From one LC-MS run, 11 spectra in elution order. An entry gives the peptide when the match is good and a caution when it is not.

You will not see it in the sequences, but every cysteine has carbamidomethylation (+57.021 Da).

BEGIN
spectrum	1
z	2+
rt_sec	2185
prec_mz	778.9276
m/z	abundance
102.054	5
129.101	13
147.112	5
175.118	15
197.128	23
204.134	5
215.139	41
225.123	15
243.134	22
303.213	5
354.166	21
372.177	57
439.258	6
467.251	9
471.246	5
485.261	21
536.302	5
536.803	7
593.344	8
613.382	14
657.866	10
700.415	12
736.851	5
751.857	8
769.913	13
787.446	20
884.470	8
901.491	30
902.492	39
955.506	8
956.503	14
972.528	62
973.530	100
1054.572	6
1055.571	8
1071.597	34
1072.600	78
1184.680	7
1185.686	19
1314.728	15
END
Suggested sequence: EIEIVANSSPNVKR picked at isotope +1
Confidence: very strong, 99%
Intensity explained: 87%
Peaks accounted for:
102.054	a1
175.118	y1
215.139	a2
225.123	b2-H2O
243.134	b2
303.213	y2
354.166	b3-H2O
372.177	b3
467.251	b4-H2O
485.261	b4
536.302	y10(2+)
536.803	y10(2+) 13C
613.382	y5
700.415	y6
769.913	p-NH3(2+)
787.446	y7
884.470	y8-NH3
901.491	y8
902.492	y8 13C
955.506	y9-NH3
956.503	y9-NH3 13C
972.528	y9
973.530	y9 13C
1054.572	y10-NH3
1055.571	y10-NH3 13C
1071.597	y10
1072.600	y10 13C
1184.680	y11
1185.686	y11 13C

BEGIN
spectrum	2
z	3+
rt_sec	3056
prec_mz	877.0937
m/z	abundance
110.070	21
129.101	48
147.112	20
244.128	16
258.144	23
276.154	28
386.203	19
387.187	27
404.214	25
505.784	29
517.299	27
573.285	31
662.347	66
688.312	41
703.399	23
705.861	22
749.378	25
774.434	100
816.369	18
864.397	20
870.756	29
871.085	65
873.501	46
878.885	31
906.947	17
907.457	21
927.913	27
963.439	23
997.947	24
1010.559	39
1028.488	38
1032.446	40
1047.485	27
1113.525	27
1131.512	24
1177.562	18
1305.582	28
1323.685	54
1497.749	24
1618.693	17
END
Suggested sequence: KDETVDQSEVSSPSEHVASVIQEK picked at isotope +1
Confidence: very strong, 99%
Intensity explained: 92% | From protein: Uncharacterized protein (KIW84_052904, A0A9D4WRB0)
Peaks accounted for:
110.070	immonium H
129.101	y1-H2O
147.112	y1
244.128	b2
258.144	y2-H2O
276.154	y2
386.203	y3-H2O
387.187	y3-NH3
404.214	y3
505.784	y9(2+)
517.299	y4
573.285	b5
662.347	y12(2+)
688.312	b6
703.399	y6
705.861	y13(2+)
749.378	y14(2+)
774.434	y7
816.369	b7
870.756	p-H2O(3+)
871.085	p-NH3(3+)
873.501	y8
906.947	y17(2+)
907.457	y17(2+) 13C
927.913	b17(2+)
963.439	b18(2+)
997.947	b19-H2O(2+)
1010.559	y9
1028.488	y19(2+)
1032.446	b9
1047.485	b20-H2O(2+)
1131.512	b10
1305.582	b12
1323.685	y12
1497.749	y14
1618.693	b15

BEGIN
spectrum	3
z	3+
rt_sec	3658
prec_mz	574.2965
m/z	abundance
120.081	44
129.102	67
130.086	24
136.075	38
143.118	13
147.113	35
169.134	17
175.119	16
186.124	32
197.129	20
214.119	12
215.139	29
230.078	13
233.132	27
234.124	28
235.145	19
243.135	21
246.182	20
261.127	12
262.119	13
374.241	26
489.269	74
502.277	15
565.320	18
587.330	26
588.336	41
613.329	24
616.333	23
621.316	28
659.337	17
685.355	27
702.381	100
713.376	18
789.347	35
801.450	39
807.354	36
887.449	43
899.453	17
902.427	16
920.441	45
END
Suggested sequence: GKFDEETLVNVN[Deamidated]NIK
Confidence: strong, 95%
Intensity explained: 61% | From protein: Myelin-associated oligodendrocyte basic protein (KIW84_030383, A0A9D5ATV1)
Peaks accounted for:
120.081	immonium F
129.102	y1-H2O
130.086	y1-NH3
147.113	y1
186.124	b2
197.129	internal-TL-H2O
214.119	internal-VN
215.139	internal-TL
230.078	internal-N[Deamidated]N
374.241	y3
489.269	y4
588.336	y5
685.355	y6-NH3
702.381	y6
789.347	b7-H2O
801.450	y7
807.354	b7
902.427	b8-H2O
920.441	b8

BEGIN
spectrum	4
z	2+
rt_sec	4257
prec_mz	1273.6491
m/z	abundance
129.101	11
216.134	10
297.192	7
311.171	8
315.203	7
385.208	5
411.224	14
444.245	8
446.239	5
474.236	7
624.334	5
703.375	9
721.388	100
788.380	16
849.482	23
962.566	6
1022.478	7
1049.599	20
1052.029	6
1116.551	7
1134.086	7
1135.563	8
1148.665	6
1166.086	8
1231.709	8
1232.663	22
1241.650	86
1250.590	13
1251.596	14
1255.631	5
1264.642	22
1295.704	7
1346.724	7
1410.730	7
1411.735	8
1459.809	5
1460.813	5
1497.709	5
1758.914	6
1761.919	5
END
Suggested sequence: SKVETQDSFLDM[Oxidation]VSLKPGGVYTK picked at isotope +1
Confidence: very strong, 99%
Intensity explained: 69%
Peaks accounted for:
129.101	y1-H2O
216.134	b2
297.192	b3-H2O
311.171	internal-PGGV
315.203	b3
411.224	y3
444.245	b4
474.236	internal-PGGVY
624.334	y6
703.375	y7-H2O
721.388	y7
788.380	b7
849.482	y8
962.566	y9
1022.478	b9
1049.599	y10
1135.563	b10
1148.665	y11
1231.709	y12-CH4SO
1250.590	b11
1251.596	b11 13C
1264.642	p-NH3(2+)
1295.704	y12
1346.724	y13-CH4SO
1410.730	y13
1411.735	y13 13C
1459.809	y14-CH4SO
1460.813	y14-CH4SO 13C

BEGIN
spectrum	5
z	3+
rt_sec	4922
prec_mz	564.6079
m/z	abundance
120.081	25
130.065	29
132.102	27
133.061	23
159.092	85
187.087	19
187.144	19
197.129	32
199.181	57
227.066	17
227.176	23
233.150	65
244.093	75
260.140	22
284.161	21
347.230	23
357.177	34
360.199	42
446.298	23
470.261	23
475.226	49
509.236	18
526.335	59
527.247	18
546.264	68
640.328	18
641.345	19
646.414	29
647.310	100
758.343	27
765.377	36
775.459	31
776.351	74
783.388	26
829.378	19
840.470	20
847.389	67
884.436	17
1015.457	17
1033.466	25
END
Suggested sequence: DQLSTIWAETADNAR picked at isotope +1
Confidence: very strong, 99%
Intensity explained: 52% | From protein: Inactive ATP-dependent zinc metalloprotease FTSHI 2 (KIW84_058165, A0A9D5APW6)
Peaks accounted for:
159.092	immonium W
227.066	b2-NH3
244.093	b2
357.177	b3
360.199	y3
475.226	y4
527.247	b5-H2O
546.264	y5
640.328	b6-H2O
647.310	y6
758.343	y7-H2O
776.351	y7
829.378	y8-H2O
847.389	y8
1015.457	y9-H2O
1033.466	y9

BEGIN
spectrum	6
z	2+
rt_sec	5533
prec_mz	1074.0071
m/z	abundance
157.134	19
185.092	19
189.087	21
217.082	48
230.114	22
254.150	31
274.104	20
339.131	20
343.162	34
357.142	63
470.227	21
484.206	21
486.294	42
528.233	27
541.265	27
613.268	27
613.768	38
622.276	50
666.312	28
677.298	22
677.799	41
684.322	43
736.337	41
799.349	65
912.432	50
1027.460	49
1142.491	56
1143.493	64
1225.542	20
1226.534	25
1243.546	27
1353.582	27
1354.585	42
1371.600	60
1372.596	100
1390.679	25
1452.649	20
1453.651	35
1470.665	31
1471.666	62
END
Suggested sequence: SPSPDSLDLDDTQVSEGTLAV picked at isotope +1
Confidence: very strong, 98%
Intensity explained: 57% | From protein: K(+) efflux antiporter 2 (KIW84_033671, A0A9D4XWH9)
Peaks accounted for:
185.092	b2
274.104	internal-SEG
484.206	b5
528.233	internal-PDSLD
666.312	b7-H2O
684.322	b7
799.349	b8
912.432	b9
1027.460	b10
1142.491	b11
1143.493	b11 13C
1243.546	b12
1353.582	b13-H2O
1354.585	b13-H2O 13C
1371.600	b13
1372.596	b13 13C
1452.649	b14-H2O
1453.651	b14-NH3
1470.665	b14
1471.666	b14 13C

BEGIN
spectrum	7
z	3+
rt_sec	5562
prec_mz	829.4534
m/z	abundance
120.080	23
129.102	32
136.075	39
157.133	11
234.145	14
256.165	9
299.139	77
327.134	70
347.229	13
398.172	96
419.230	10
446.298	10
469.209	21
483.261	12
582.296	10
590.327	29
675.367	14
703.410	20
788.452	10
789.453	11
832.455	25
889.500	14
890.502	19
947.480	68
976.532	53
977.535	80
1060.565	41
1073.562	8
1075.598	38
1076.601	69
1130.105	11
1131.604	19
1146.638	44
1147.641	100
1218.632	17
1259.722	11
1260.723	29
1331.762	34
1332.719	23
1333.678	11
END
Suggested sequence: KVLSNKIEQLN[Deamidated]SAIDEISSQLR
Confidence: weak, 50%
Next best: KVLSN[Deamidated]KIEQLNSAIDEISSQLR, very weak, 25%; KVLSNKIEQ[Deamidated]LNSAIDEISSQLR, very weak, 15%
Peaks accounted for, assuming the first:
590.327	y5
703.410	y6
832.455	y7
947.480	y8
1060.565	y9
1073.562	y19(2+)
1130.105	y20(2+)
1131.604	y10
1218.632	y11
1333.678	y12

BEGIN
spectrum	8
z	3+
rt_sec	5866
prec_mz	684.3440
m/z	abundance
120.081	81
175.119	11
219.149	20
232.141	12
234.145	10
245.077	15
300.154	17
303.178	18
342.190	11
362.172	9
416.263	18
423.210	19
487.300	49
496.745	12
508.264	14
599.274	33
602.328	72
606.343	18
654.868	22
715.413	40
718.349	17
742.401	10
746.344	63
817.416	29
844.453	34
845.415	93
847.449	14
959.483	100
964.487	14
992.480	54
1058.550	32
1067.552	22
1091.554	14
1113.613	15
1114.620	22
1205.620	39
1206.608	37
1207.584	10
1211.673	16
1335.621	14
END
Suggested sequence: RNAPCFVFVDEIDAIAGR picked at isotope +1
Confidence: very strong, 99%
Intensity explained: 80% | From protein: ATP-dependent zinc metalloprotease FTSH 12 (KIW84_044279, A0A9D4XHG0)
Peaks accounted for:
120.081	immonium F
175.119	y1
232.141	y2
245.077	internal-DE
300.154	internal-IDA
303.178	y3
342.190	b3
362.172	internal-FVD
416.263	y4
423.210	b7(2+)
487.300	y5
496.745	b8(2+)
599.274	b5
602.328	y6
715.413	y7
718.349	a6
746.344	b6
817.416	a7
844.453	y8
845.415	b7
959.483	y9
964.487	a8
992.480	b8
1058.550	y10
1091.554	b9
1205.620	y11
1335.621	b11

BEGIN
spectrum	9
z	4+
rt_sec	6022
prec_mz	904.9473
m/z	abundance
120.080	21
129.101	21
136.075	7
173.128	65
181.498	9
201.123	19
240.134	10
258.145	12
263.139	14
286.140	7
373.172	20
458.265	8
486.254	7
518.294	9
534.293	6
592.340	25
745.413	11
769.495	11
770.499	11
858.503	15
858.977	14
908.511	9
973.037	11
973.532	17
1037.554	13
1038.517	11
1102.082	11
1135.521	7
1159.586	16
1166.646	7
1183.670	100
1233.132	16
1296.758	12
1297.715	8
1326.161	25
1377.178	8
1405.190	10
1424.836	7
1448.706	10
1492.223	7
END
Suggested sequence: TVGDIFSSGTGEFDEEEVYEKIPLDLNINKEK picked at isotope +1
Confidence: very strong, 99%
Intensity explained: 89%
Peaks accounted for:
120.080	immonium F
129.101	y1-H2O
136.075	immonium Y
173.128	a2
201.123	b2
240.134	b3-H2O
258.145	b3
263.139	internal-VY
286.140	internal-GDI
373.172	b4
486.254	b5
518.294	y4
534.293	internal-YEKI
592.340	y10(2+)
745.413	y6
858.503	y7
858.977	y14(2+)
908.511	y15(2+)
973.037	y16(2+)
973.532	y8
1037.554	y17(2+)
1102.082	y18(2+)
1159.586	y19(2+)
1166.646	y10-NH3
1183.670	y10
1233.132	y20(2+)
1296.758	y11
1326.161	y22(2+)
1405.190	y24(2+)
1424.836	y12
1448.706	y25(2+)
1492.223	y26(2+)

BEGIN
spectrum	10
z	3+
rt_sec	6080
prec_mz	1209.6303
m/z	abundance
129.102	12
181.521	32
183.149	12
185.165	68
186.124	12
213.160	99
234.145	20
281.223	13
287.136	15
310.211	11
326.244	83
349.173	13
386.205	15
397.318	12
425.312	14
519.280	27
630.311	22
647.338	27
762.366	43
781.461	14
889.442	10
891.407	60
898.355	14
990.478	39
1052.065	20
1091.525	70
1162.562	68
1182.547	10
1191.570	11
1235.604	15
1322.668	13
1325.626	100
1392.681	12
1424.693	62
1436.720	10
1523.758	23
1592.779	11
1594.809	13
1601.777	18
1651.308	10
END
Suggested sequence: VLLVGTDTSCYIGKPIVTNAVVYATVEDQGLDSK picked at isotope +1
Confidence: very strong, 98%
Intensity explained: 85% | From protein: 50S ribosomal protein L21, chloroplastic (KIW84_065065, A0A9D4WEE1)
Peaks accounted for:
129.102	y1-H2O
185.165	a2
186.124	internal-GK
213.160	b2
234.145	y2
287.136	internal-TNA
310.211	internal-PIV
326.244	b3
349.173	y3
386.205	internal-VTNA
397.318	a4
425.312	b4
519.280	y5
630.311	y6-NH3
647.338	y6
762.366	y7
891.407	y8
990.478	y9
1052.065	b20(2+)
1091.525	y10
1162.562	y11
1191.570	b11-H2O
1322.668	b12
1325.626	y12
1424.693	y13
1523.758	y14
1592.779	y30-NH3(2+)
1594.809	y15

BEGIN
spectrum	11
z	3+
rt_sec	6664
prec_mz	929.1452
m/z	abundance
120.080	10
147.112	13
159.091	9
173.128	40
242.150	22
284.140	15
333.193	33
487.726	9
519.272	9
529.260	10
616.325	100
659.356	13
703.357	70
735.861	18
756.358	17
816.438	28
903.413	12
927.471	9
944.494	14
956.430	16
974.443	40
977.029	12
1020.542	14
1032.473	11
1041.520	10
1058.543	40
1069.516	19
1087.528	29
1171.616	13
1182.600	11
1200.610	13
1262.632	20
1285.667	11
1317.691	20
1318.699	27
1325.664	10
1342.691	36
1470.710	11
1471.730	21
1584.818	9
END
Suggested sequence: LQSTEGTGEAILLEGNLNQISPWWK picked at isotope +1
Confidence: very strong, 99%
Intensity explained: 73% | From protein: Ascorbate transporter (KIW84_045294, A0A9D4XMV0)
Peaks accounted for:
147.112	y1
159.091	immonium W
242.150	b2
284.140	internal-PW
333.193	y2
519.272	y3
616.325	y4
703.357	y5
756.358	b8-H2O
816.438	y6
903.413	b9
927.471	y7-NH3
944.494	y7
956.430	b10-H2O
974.443	b10
1041.520	y8-NH3
1058.543	y8
1069.516	b11-H2O
1087.528	b11
1182.600	b12-H2O
1200.610	b12
1285.667	y10
1325.664	y11-NH3
1342.691	y11
1471.730	y12
1584.818	y13

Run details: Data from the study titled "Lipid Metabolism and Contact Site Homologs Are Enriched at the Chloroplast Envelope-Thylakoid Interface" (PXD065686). The specimen is from Lathyrus oleraceus. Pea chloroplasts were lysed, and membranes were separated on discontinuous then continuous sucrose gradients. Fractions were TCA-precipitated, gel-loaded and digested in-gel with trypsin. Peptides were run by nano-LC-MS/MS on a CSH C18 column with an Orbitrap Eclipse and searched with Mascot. Protease used: trypsin. Mass spectrometer: Orbitrap Eclipse.